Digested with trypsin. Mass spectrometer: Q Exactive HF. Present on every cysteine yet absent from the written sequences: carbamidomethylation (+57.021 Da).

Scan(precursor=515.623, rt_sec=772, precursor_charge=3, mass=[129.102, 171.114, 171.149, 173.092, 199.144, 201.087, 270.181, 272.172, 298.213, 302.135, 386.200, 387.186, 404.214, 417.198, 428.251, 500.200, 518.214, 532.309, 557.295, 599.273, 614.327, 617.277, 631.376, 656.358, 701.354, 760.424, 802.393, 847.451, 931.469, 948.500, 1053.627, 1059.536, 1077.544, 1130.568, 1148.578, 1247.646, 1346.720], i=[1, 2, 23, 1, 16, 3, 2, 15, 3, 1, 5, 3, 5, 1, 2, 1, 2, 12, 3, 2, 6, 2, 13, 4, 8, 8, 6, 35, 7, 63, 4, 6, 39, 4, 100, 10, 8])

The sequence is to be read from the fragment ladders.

The precursor sits at m/z 515.623 with charge 3+, so the neutral mass is 1543.847 Da.

The y series goes from the C-terminus, and its starting value is water plus a proton (19.018):
y(n) 404.214: +385.196 = a gap, not read here
y(n) 532.309: +128.095 = K
y(n) 631.376: +99.067 = V
y(n) 760.424: +129.048 = E
y(n) 847.451: +87.027 = S
y(n) 948.500: +101.049 = T
y(n) 1077.544: +129.044 = E
y(n) 1148.578: +71.034 = A
y(n) 1247.646: +99.068 = V
y(n) 1346.720: +99.074 = V
The whole peptide (MH+) lies 198.13 above the last y ion, matching a mass that would fit V + V

b ions, from the N-terminus, starting at a proton (1.007):
b2 199.144: +198.137 = a mass that would fit V + V
b3 298.213: +99.069 = V

Together the steps give <198.137>VVAETSEVK<385.196>, with each open stretch written as its mass.

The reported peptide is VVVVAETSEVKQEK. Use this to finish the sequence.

- VV: calculated 198.137, observed 198.137
- QEK: calculated 385.196, observed 385.196
Its calculated mass is 1543.846 Da, and the precursor gives 1543.847.

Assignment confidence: 99%
Peak annotations: 404.214 [y3]; 532.309 [y4]; 631.376 [y5]; 760.424 [y6]; 847.451 [y7]; 948.500 [y8]; 1077.544 [y9]; 1148.578 [y10]; 1247.646 [y11]; 1346.720 [y12]; 199.144 [b2]; 298.213 [b3]; 129.102 [y1-H2O]; 386.200 [y3-H2O]; 387.186 [y3-NH3]; 931.469 [y8-NH3]; 1059.536 [y9-H2O]; 1130.568 [y10-H2O]; 171.149 [a2]; 171.114 [int. VA]; 173.092 [int. AE-CO]; 201.087 [int. AE]; 270.181 [int. VVA]; 302.135 [int. AET]; 417.198 [int. TSEV]
Another precursor seems to contribute: KAEVVESTSGGLDPR (3+), giving 272.172 [y2]; 428.251 [b4]; 614.327 [y6]; 656.358 [b6]; 701.354 [y7]